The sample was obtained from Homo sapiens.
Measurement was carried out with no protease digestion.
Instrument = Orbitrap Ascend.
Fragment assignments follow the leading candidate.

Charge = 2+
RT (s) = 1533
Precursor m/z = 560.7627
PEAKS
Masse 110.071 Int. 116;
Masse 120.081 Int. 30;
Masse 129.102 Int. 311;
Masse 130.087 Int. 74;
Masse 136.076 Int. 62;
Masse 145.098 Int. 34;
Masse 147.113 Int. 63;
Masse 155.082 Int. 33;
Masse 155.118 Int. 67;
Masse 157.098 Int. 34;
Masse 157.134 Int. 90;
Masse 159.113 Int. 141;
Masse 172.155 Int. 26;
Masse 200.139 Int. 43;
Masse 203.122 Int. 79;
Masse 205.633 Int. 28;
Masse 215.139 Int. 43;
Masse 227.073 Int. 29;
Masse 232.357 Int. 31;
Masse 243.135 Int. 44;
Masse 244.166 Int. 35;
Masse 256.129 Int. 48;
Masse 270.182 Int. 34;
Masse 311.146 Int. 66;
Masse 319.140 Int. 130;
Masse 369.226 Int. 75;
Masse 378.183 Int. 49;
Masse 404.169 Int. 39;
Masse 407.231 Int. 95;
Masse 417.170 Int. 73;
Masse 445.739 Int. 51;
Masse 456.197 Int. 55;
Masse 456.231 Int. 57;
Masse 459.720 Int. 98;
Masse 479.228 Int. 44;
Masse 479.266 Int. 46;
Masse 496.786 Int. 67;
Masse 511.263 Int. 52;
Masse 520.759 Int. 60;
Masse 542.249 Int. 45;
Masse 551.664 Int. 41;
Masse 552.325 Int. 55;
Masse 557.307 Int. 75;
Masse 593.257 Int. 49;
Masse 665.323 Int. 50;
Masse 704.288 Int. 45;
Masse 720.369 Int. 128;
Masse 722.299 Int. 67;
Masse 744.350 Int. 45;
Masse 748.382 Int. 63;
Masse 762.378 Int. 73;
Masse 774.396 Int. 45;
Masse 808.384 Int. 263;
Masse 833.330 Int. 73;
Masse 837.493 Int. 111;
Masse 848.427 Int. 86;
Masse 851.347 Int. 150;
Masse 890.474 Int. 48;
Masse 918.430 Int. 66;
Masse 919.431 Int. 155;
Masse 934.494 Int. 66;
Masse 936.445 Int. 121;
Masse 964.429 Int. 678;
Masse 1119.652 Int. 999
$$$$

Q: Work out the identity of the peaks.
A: 319.140 y2 | 456.197 y3 | 593.257 y4 | 722.299 y5 | 851.347 y6 | 964.429 y7 | 157.098 b2 | 270.182 b3 | 665.323 b6 | 704.288 y5-H2O | 833.330 y6-H2O | 417.170 y6-H2O^2 | 129.102 a2 | 404.169 internal EHH | 110.071 immonium H | 136.076 immonium Y

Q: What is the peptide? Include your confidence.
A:
  GVLEEHHHY - confident

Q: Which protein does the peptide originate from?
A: Methylcytosine dioxygenase TET2 (TET2, Q6N021), residues 429 to 437.

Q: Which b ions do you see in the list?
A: b2, b3 and b6.

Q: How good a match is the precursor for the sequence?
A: Using the theoretical m/z of 560.7622, one obtains an error of +1.0 ppm.

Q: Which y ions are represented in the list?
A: y2, y3, y4, y5, y6 and y7.